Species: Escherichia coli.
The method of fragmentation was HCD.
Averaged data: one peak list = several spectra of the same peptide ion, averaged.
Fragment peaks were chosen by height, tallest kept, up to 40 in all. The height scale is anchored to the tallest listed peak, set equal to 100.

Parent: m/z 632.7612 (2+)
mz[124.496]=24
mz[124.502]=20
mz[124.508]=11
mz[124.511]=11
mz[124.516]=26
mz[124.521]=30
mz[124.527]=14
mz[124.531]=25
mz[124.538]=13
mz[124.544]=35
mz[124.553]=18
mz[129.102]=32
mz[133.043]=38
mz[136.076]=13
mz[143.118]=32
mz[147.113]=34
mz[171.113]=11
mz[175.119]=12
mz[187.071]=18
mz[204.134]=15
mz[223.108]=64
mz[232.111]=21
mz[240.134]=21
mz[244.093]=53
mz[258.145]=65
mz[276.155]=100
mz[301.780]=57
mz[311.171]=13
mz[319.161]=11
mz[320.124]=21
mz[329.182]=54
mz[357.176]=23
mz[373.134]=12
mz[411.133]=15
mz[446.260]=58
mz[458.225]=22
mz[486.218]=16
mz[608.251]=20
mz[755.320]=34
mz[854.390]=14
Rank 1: SYC[Carbamidomethyl]VFSSDDGK (99%)
Modified residues: carbamidomethylation on C3; Calculated monoisotopic mass: 1263.5078 Da; Explained intensity: 26%; Protein: Fimbria adhesin EcpD (ecpD, P77694); Taxon: Escherichia coli; Residues the ladder does not order: S1-C3, S6-D8
Ions assigned: y1-18 = 129.102, imm C(cam) = 133.043, imm Y = 136.076, y1 = 147.113, y2 = 204.134, a2 = 223.108, y3 = 319.161, b3 = 411.133, y6 = 608.251, y7 = 755.320, y8 = 854.390